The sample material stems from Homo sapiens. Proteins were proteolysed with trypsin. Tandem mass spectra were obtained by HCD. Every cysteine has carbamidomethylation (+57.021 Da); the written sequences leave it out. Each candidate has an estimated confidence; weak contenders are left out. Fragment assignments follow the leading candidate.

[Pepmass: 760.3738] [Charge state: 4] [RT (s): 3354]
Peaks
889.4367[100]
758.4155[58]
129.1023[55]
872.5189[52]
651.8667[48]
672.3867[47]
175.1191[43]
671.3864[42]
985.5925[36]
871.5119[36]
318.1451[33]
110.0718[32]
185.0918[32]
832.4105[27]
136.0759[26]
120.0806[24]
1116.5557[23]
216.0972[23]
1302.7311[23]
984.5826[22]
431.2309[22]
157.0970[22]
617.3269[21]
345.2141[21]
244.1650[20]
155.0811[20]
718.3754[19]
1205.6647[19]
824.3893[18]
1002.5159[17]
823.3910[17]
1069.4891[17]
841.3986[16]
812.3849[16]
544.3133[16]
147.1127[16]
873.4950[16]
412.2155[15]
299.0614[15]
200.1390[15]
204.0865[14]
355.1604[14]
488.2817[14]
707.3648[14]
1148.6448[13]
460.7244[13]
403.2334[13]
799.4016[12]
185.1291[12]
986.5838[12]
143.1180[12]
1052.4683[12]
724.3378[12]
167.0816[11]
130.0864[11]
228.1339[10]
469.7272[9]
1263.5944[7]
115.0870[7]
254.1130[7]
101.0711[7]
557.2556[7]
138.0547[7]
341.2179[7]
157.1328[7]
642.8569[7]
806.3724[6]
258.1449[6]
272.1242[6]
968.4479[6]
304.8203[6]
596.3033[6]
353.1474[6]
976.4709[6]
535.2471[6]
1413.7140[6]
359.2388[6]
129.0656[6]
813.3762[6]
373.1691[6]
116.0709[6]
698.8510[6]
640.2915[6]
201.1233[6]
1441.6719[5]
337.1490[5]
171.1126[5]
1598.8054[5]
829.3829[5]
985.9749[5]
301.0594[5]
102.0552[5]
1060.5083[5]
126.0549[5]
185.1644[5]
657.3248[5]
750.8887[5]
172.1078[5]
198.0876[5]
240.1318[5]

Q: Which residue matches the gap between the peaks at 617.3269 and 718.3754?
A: The spacing comes out at 101.0485. That corresponds to threonine (T), residue mass 101.0477.

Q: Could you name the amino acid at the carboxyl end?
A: Arginine, symbol R.

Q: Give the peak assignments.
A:
175.1191  y1 +R
359.2388  y3 +AI
488.2817  y4 +E
617.3269  y5 +E
718.3754  y6 +T
832.4105  y7 +N
889.4367  y8 +G
1002.5159  y9 +L
1116.5557  y10 +N
1413.7140  y13 +PSL
707.3648  y13++
750.8887  y14++ +S
799.4016  y15++ +P
657.3248  b6
841.3986  b8 +PS
469.7272  b9++ +P
1069.4891  b10 +M
535.2471  b10++
1441.6719  b14
813.3762  b16++ +PS
698.8510  y13-NH3++
976.4709  y19-H2O++
185.0918  b3-NH3++
640.2915  b6-NH3
823.3910  b8-H2O
824.3893  b8-NH3
460.7244  b9-H2O++
1052.4683  b10-NH3
101.0711  a1
254.1130  int. PSS-H2O
272.1242  int. PSS
341.2179  int. LNL
373.1691  int. PSST
412.2155  int. PSLN
557.2556  int. PSSTPS
596.3033  int. PSPSLN
102.0552  E immonium

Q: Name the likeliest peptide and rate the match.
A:
1. QEKPSSPSPMPSSTPSPSLNLGNTEEAIR: 0.99

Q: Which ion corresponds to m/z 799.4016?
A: m/z 799.4016 is assigned as y15++, that is, the last 15 residues (PSPSLNLGNTEEAIR), charge 2+.